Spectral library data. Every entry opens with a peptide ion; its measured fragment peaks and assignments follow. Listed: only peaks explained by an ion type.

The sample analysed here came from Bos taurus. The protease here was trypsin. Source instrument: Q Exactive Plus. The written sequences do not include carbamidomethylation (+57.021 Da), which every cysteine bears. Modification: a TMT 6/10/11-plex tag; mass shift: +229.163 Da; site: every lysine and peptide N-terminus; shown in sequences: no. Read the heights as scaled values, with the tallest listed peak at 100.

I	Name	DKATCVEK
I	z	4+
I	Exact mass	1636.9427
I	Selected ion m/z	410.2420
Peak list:
102.0551 ... 13 = imm E
133.0428 ... 43 = imm C(cam)
230.1696 ... 94 = intact tag
244.1570 ... 7 = y2-H2O++
345.1959 ... 14 = b1
351.7304 ... 43 = b2++
376.2749 ... 100 = y1
387.2492 ... 48 = b3++
428.7678 ... 55 = b4-H2O++
437.7733 ... 55 = b4++
487.3072 ... 31 = y2-H2O
505.3169 ... 79 = y2
508.7812 ... 6 = b5-H2O++
517.7882 ... 41 = b5++
604.3862 ... 11 = y3
END
Match confidence: confident

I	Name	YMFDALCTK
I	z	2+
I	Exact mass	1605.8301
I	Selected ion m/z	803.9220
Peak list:
120.0808 ... 15 = imm F
133.0425 ... 2 = imm C(cam)
136.0753 ... 25 = imm Y
230.1697 ... 100 = intact tag
365.2369 ... 9 = a1
376.2746 ... 22 = y1
393.2324 ... 18 = b1
477.3206 ... 6 = y2
496.2762 ... 3 = a2
524.2723 ... 9 = b2
637.3536 ... 9 = y3
750.4338 ... 4 = y4
786.3658 ... 23 = b4
821.4719 ... 13 = y5
857.4069 ... 10 = b5
936.4899 ... 4 = y6
942.4976 ... 3 = a6
970.4899 ... 4 = b6
1083.5598 ... 4 = y7
1214.6019 ... 5 = y8
END
Match confidence: confident

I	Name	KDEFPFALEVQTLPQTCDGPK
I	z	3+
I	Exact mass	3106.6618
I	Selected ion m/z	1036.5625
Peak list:
101.0716 ... 8 = imm Q
120.0806 ... 11 = imm F
133.0432 ... 6 = imm C(cam)
226.1180 ... 14 = int. PQ
230.1700 ... 100 = intact tag
351.7299 ... 14 = b2++
376.2747 ... 22 = y1
473.3259 ... 22 = y2
530.3491 ... 83 = y3
611.8431 ... 33 = b6++
645.3735 ... 7 = y4
647.3617 ... 49 = b7++
703.9061 ... 28 = b8++
768.4252 ... 71 = b9++
817.9562 ... 26 = b10++
906.4547 ... 13 = y6
923.4985 ... 18 = b12-H2O++
932.5139 ... 8 = b12++
978.5591 ... 12 = b4
1131.5551 ... 38 = y8
END
Match confidence: confident